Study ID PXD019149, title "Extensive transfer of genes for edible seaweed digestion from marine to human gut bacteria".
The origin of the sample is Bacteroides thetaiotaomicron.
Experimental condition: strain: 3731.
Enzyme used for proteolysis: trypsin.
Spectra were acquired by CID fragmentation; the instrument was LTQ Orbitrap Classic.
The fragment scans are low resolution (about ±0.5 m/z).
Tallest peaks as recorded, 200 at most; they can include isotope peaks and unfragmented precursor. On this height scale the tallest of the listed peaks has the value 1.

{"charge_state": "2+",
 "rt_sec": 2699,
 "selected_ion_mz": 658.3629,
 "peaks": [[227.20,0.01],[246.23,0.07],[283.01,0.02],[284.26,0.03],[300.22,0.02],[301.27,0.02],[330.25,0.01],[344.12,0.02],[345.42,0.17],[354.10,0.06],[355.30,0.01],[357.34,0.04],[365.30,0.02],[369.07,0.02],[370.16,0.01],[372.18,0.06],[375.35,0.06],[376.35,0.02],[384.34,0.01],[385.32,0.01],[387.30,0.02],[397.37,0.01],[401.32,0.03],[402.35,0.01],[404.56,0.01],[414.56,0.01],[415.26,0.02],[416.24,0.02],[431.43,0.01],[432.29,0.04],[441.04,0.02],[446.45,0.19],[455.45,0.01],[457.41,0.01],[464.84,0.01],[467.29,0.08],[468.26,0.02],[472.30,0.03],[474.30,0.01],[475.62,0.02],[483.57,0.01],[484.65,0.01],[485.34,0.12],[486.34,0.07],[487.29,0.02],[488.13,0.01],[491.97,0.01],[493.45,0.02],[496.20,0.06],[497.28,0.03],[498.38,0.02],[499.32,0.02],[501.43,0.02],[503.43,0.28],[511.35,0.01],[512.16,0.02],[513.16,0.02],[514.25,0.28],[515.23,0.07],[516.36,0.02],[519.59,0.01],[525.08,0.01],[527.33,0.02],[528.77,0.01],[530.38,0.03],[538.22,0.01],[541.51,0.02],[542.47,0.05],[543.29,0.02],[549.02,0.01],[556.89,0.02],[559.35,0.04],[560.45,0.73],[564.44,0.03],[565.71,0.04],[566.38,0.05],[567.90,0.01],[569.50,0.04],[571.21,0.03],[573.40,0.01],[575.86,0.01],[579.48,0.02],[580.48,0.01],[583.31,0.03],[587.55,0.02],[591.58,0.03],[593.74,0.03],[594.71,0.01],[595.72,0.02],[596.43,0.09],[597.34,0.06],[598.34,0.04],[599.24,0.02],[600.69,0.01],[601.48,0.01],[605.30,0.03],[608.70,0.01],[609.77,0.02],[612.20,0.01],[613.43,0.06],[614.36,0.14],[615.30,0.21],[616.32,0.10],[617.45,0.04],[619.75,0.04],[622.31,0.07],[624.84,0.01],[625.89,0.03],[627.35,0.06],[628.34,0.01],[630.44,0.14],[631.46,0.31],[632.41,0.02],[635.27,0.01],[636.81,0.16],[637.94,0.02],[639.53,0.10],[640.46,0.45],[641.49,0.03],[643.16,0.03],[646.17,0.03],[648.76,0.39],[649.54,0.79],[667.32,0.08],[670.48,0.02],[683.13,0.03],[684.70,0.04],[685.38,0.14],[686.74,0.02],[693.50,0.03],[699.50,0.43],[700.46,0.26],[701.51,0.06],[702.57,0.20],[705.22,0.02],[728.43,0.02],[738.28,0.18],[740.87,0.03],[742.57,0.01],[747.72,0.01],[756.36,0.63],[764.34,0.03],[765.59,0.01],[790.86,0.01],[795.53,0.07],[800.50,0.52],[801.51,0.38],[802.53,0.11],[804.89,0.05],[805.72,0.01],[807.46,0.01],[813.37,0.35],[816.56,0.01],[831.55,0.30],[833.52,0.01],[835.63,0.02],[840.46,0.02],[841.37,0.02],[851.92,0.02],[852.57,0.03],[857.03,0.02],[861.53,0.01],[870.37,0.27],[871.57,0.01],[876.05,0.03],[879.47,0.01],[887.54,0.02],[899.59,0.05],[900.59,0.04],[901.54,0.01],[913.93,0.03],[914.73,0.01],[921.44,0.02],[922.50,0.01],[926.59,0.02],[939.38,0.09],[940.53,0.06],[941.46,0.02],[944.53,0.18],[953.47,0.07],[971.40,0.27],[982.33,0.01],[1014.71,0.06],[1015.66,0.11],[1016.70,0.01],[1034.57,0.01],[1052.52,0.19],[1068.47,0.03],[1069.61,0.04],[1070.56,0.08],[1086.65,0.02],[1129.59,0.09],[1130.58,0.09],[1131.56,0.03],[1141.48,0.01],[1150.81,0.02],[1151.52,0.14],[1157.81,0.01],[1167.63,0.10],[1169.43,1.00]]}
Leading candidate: SAAAAIEAAGGTVVK
Estimated confidence: almost certain, 99%
PTMs: none
Calculated mass: 1314.7143 Da
Mass error: -2.3 ppm
Cleavages seen: 12 of 14
Taxon: Bacteroides thetaiotaomicron
Stretches of unproven order: V14-K15
Annotation:
246.23	y2
345.42	y3
446.45	y4
503.43	y5
560.45	y6
631.46	y7
702.57	y8
831.55	y9
944.53	y10
1015.66	y11
1086.65	y12
615.30	y14²⁺
372.18	b5
485.34	b6
614.36	b7
685.38	b8
756.36	b9
813.37	b10
870.37	b11
971.40	b12
1070.56	b13
613.43	y7-H2O
467.29	b6-H2O
596.43	b7-H2O
795.53	b10-H2O
852.57	b11-H2O
953.47	b12-H2O
1052.52	b13-H2O
649.54	p-H2O²⁺
468.26	b6-H2O+i
632.41	y7+i
871.57	b11+i
1016.70	y11+i